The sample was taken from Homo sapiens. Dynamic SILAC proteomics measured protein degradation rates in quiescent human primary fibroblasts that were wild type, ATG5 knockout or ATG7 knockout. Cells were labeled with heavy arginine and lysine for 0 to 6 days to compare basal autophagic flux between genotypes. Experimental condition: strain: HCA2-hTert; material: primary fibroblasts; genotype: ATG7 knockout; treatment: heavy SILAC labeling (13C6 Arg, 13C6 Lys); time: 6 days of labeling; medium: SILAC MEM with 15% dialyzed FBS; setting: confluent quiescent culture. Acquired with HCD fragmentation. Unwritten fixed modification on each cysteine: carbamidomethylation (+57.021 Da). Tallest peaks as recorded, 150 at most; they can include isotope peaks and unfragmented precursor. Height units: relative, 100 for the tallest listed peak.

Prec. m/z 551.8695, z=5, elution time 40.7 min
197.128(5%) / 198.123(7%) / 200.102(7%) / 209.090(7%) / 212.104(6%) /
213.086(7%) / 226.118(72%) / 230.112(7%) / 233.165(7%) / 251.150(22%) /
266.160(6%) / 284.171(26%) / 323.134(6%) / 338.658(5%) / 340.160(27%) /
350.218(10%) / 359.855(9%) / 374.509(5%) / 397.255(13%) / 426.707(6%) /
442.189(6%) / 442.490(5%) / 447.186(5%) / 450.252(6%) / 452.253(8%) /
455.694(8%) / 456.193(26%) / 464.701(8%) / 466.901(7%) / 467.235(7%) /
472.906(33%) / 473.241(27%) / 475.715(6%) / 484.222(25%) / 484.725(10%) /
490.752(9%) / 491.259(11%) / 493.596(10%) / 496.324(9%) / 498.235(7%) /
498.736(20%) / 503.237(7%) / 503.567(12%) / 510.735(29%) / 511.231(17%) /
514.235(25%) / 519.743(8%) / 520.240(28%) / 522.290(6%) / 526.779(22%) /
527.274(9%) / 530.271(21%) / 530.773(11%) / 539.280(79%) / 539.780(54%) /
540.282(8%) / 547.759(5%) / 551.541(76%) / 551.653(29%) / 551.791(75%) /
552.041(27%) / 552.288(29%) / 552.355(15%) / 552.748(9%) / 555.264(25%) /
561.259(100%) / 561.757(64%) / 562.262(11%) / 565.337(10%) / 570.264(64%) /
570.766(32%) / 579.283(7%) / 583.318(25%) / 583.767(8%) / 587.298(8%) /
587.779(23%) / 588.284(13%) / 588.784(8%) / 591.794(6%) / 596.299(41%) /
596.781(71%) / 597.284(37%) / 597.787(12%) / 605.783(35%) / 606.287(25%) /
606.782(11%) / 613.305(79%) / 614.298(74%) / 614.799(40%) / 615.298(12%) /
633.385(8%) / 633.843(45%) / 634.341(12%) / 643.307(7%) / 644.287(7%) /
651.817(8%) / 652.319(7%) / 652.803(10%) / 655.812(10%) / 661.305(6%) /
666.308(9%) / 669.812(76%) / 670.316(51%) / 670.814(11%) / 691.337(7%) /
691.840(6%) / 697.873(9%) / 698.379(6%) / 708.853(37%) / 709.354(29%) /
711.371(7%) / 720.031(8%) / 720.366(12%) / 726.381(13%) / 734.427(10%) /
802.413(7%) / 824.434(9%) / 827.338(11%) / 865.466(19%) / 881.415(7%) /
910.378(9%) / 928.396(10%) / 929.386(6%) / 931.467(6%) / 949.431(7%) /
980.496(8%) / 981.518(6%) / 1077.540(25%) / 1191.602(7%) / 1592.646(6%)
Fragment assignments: {"284.17": "y2", "397.26": "y3", "496.32": "y4", "633.39": "y5", "734.43": "y6", "865.47": "y7", "980.50": "y8", "490.75": "y8(2+)", "1077.54": "y9", "539.28": "y9(2+)", "359.86": "y9(3+)", "1191.60": "y10", "596.30": "y10(2+)", "708.85": "y12(2+)", "472.91": "y12(3+)", "456.19": "b4", "555.26": "b5", "484.22": "b9(2+)", "519.74": "b10(2+)", "570.26": "b11(2+)", "605.78": "b12(2+)", "669.81": "b13(2+)", "266.16": "y2-H2O", "530.27": "y9-H2O(2+)", "587.30": "y10-H2O(2+)", "651.82": "y11-NH3(2+)", "949.43": "b9-H2O", "510.74": "b10-H2O(2+)", "561.26": "b11-H2O(2+)", "596.78": "b12-H2O(2+)", "661.31": "b13-NH3(2+)", "527.27": "a5", "198.12": "QP-CO internal", "200.10": "AQ internal", "212.10": "NP internal", "213.09": "PD internal", "226.12": "QP internal", "251.15": "IH internal", "340.16": "PQN internal", "350.22": "HVI internal", "473.24": "y12(3+) 13C", "484.73": "b9(2+) 13C", "520.24": "b10(2+) 13C", "530.77": "y9-H2O(2+) 13C", "539.78": "y9(2+) 13C", "540.28": "y9(2+) 13C2", "561.76": "b11-H2O(2+) 13C", "562.26": "b11-H2O(2+) 13C2", "570.77": "b11(2+) 13C", "597.28": "b12-H2O(2+) 13C", "597.79": "b12-H2O(2+) 13C2", "606.29": "b12(2+) 13C", "652.32": "y11-NH3(2+) 13C", "670.32": "b13(2+) 13C", "670.81": "b13(2+) 13C2", "709.35": "y12(2+) 13C"}
Assignment: GNFHVSTHSATAQPQNPDMTHVIHK at M+1 (probable, 90%)
Mods: none
Monoisotopic mass: 2753.3092 Da
Cleavages seen: 16 of 24
Source protein: Endoplasmic reticulum-Golgi intermediate compartment protein 1 (ERGIC1, Q969X5)
Position in protein: 128-152